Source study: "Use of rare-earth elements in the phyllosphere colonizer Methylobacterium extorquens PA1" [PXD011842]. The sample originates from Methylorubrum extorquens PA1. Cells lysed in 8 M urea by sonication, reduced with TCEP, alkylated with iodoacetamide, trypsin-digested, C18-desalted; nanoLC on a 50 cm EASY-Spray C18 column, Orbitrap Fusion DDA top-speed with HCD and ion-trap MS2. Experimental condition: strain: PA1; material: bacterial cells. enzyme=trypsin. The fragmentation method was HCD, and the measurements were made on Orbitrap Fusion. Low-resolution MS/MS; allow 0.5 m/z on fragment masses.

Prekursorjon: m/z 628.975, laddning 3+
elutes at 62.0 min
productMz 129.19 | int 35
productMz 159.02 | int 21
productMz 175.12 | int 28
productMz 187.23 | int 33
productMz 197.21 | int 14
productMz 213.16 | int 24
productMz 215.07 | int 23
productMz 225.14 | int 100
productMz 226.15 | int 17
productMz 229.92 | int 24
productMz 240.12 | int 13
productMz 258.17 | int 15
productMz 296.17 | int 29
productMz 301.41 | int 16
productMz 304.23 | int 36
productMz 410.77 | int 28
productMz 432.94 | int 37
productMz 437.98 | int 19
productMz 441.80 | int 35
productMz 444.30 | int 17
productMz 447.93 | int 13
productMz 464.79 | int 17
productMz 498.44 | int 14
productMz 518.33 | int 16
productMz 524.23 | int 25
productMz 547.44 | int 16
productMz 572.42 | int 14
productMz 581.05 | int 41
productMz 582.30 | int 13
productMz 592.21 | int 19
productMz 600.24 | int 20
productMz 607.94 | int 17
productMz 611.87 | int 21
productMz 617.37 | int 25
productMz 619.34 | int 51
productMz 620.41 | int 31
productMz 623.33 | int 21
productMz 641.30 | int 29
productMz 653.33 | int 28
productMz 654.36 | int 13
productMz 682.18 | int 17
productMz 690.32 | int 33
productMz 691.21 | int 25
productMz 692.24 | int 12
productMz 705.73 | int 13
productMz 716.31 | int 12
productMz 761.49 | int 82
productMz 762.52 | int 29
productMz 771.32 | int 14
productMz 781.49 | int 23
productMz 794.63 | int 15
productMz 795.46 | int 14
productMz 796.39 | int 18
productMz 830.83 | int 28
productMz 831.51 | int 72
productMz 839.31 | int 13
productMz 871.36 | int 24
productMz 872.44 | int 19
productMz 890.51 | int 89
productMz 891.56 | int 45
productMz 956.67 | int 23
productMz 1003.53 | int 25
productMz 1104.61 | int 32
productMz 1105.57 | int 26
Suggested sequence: SHADLEKTIEAAWEER, confident
Molecular formula: C81H125N23O29
Theoretical neutral mass: 1883.9014 Da
Matched intensity: 51%
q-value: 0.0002
Source protein: 2,3,4,5-tetrahydropyridine-2,6-dicarboxylate N-succinyltransferase (dapD, A9W317)
Location: 2-17
Species: Methylorubrum extorquens
Neutral mass: 1883.903 Da
Residues the ladder does not order: S1-H2, D4-L5, W13-E14
Fragment ions: imm W = 159.02; y1+ = 175.12; a2+ or b4-H2O++ = 197.21; b2+ = 225.14; b3+ = 296.17; y2+ = 304.23; b8-H2O++ = 432.94; b8++ = 441.80; b9++ = 498.44; b5+ = 524.23; y4+ = 619.34; precursor-H2O+++ = 623.33; b6+ = 653.33; b6+ M+1 = 654.36; y5+ = 690.32; y6+ = 761.49; y6+ M+1 = 762.52; b7+ = 781.49; y14++ = 830.83; y7+ = 890.51; y7+ M+1 = 891.56; y8+ = 1003.53; y9+ = 1104.61; y9+ M+1 = 1105.57